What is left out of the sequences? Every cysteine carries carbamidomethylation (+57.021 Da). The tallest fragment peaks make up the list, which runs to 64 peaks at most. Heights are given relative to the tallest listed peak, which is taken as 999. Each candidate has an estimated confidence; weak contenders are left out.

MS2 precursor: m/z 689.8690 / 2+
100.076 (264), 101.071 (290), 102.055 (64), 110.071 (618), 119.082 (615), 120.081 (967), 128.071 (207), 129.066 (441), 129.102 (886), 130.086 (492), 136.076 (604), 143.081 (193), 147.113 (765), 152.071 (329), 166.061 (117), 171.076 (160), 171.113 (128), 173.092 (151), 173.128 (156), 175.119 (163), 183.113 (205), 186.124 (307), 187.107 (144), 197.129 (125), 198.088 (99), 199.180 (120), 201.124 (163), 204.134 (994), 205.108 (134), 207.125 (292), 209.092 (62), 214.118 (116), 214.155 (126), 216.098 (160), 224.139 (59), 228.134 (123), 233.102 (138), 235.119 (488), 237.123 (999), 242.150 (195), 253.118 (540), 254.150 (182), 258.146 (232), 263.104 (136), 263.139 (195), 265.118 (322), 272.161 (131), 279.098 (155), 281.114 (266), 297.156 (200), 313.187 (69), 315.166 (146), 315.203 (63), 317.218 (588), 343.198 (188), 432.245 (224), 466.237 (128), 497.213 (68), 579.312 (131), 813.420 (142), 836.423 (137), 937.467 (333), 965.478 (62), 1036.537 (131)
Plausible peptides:
1. VTAAVTAAIDAGYR (prob. 0.90)
Mods: none | Molecular formula: C60H99N17O20 | Calculated monoisotopic mass: 1377.7252 Da | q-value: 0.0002 | Source protein: aldose reductase (LOC100231722, A0A674H3T4) | Protein's organism: Taeniopygia guttata
Assigned peaks:
100.076 264 unknown
101.071 290 unknown
102.055 64 unknown
110.071 618 unknown
119.082 615 unknown
120.081 967 unknown
128.071 207 unknown
129.066 441 unknown
129.102 886 unknown
130.086 492 unknown
136.076 604 imm(Y)
143.081 193 unknown
147.113 765 unknown
152.071 329 unknown
166.061 117 unknown
171.076 160 unknown
171.113 128 unknown
173.092 151 unknown
173.128 156 a2
175.119 163 y1
183.113 205 b2-H2O
186.124 307 unknown
187.107 144 unknown
197.129 125 unknown
198.088 99 unknown
199.180 120 unknown
201.124 163 b2
204.134 994 unknown
205.108 134 unknown
207.125 292 unknown
209.092 62 unknown
214.118 116 unknown
214.155 126 unknown
216.098 160 unknown
224.139 59 unknown
228.134 123 unknown
233.102 138 unknown
235.119 488 unknown
237.123 999 unknown
242.150 195 unknown
253.118 540 unknown
254.150 182 b3-H2O
258.146 232 unknown
263.104 136 unknown
263.139 195 unknown
265.118 322 unknown
272.161 131 b3
279.098 155 unknown
281.114 266 unknown
297.156 200 unknown
313.187 69 unknown
315.166 146 unknown
315.203 63 a4
317.218 588 unknown
343.198 188 b4
432.245 224 unknown
466.237 128 y4
497.213 68 unknown
579.312 131 unknown
813.420 142 unknown
836.423 137 y8
937.467 333 y9
965.478 62 unknown
1036.537 131 y10

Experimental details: Source species: Taeniopygia guttata. Experimental condition: run type: fraction series; extract: RIPA buffer protein extract, SDS-PAGE in-gel tryptic digest. For digestion, trypsin was used. Acquired on Q Exactive with HCD.